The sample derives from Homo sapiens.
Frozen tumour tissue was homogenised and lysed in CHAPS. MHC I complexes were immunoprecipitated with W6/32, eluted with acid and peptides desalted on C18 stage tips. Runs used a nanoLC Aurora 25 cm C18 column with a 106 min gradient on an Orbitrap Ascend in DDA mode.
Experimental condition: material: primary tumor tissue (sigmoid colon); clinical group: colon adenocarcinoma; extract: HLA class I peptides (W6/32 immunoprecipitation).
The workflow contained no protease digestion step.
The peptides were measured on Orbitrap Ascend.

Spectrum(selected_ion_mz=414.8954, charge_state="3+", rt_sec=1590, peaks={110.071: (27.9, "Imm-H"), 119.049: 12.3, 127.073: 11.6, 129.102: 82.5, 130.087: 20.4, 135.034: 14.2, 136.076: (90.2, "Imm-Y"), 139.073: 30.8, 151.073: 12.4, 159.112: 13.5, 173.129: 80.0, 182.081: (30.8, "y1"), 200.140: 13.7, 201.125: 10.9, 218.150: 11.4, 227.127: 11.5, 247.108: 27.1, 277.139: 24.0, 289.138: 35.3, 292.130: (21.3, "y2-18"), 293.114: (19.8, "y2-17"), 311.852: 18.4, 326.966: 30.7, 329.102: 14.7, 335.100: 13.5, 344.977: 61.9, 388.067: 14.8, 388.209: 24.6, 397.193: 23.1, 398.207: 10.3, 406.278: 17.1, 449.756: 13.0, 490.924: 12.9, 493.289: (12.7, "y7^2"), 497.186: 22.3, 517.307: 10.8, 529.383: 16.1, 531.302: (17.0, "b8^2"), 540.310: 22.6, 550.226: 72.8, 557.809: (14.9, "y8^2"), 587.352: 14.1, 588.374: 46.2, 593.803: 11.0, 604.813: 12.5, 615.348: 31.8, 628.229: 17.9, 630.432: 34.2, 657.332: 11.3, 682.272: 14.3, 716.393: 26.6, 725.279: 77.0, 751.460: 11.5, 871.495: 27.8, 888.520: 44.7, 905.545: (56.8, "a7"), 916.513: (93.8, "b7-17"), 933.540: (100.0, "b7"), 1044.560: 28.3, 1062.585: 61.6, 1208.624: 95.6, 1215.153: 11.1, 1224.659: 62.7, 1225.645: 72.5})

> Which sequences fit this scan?
QEIRRLHQY
Match confidence: 0.99

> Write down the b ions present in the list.
b7 and b8.

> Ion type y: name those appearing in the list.
y1, y7 and y8.

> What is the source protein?
Nuclear pore complex protein Nup214 (NUP214, P35658), residues 812 to 820.